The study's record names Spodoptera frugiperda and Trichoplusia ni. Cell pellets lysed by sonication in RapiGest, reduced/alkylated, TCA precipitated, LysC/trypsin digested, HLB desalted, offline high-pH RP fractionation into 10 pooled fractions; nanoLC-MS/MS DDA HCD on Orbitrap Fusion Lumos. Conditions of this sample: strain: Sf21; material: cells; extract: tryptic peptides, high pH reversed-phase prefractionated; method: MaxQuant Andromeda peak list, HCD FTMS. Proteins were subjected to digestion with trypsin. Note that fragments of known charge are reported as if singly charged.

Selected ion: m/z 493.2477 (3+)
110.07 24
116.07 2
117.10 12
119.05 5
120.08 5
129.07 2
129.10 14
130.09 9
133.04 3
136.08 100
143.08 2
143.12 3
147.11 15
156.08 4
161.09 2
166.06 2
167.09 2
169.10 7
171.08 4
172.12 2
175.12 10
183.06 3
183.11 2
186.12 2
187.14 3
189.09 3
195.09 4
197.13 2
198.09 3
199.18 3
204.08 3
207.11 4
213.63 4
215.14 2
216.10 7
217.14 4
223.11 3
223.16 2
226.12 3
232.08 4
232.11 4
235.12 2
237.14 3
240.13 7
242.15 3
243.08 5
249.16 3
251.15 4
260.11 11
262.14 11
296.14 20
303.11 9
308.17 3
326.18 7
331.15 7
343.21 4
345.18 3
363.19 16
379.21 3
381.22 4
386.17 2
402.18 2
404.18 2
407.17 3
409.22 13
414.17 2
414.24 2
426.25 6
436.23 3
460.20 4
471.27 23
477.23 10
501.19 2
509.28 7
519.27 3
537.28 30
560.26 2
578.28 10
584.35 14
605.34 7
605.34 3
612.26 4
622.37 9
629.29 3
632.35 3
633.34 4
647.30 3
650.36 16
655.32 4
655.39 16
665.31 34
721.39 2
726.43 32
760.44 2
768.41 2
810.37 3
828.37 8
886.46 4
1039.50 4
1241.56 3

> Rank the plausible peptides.
TGHLQLYSTNTDK
Estimated confidence: secure

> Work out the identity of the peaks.
147.11 -> y1; 262.14 -> y2; 363.19 -> y3; 477.23 -> y4; 578.28 -> y5; 665.31 -> y6; 828.37 -> y7; 296.14 -> b3; 409.22 -> b4; 537.28 -> b5; 650.36 -> b6; 129.10 -> y1-H2O; 130.09 -> y1-NH3; 345.18 -> y3-H2O; 460.20 -> y4-NH3; 647.30 -> y6-H2O; 810.37 -> y7-H2O; 519.27 -> b5-H2O; 632.35 -> b6-H2O; 633.34 -> b6-NH3; 381.22 -> a4; 509.28 -> a5; 622.37 -> a6; 161.09 -> internal-ST-CO; 167.09 -> internal-GH-CO; 171.08 -> internal-ST-H2O; 189.09 -> internal-ST; 195.09 -> internal-GH; 198.09 -> internal-TN-H2O; 216.10 -> internal-TN; 223.16 -> internal-HL-CO; 242.15 -> internal-LQ; 251.15 -> internal-HL; 308.17 -> internal-GHL; 379.21 -> internal-HLQ; 404.18 -> internal-STNT; 436.23 -> internal-GHLQ; 110.07 -> Imm-H; 136.08 -> Imm-Y